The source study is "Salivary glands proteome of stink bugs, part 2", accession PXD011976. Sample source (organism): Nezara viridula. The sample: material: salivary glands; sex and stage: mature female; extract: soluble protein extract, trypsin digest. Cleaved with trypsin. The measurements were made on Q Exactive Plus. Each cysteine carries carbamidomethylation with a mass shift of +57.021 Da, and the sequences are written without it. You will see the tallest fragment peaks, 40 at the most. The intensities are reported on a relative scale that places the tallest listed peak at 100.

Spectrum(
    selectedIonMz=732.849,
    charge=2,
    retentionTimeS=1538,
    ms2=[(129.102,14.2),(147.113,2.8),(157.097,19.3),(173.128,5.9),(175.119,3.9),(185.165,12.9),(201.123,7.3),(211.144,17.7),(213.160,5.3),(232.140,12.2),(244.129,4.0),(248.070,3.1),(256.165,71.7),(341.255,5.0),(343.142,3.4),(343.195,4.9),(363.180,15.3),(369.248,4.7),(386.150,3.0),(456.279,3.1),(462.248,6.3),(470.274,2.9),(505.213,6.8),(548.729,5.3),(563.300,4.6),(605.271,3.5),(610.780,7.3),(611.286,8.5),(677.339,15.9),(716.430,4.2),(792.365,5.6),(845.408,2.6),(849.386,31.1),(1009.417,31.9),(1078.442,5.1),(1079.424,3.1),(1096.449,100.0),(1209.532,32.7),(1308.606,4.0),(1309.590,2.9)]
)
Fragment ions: {"a2+": 129.102, "b2+": 157.097, "IS-CO internal": 173.128, "y1+": 175.119, "VI-CO internal": 185.165, "IS internal": 201.123, "VI internal": 213.160, "y2+": 232.140, "SC internal": 248.070, "b3+": 256.165, "a4+": 341.255, "y3+": 363.180, "b4+": 369.248, "b5+": 456.279, "y4+": 462.248, "y9++": 505.213, "y10++": 548.729, "y5+": 563.300, "y11++": 605.271, "y6+": 677.339, "y7+": 792.365, "y8+": 849.386, "y9+": 1009.417, "y10-H2O+": 1078.442, "y10-NH3+": 1079.424, "y10+": 1096.449, "y11+": 1209.532, "y12+": 1308.606}
Candidate: GVVISCGDNTVMGR
ID confidence: confident, 99%
Other contenders: -
Monoisotopic mass: 1463.6861 Da; Share of listed intensity explained: 87%; Backbone bonds with an ion: 12 of 13; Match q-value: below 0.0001; Stretches of unproven order: G1-V2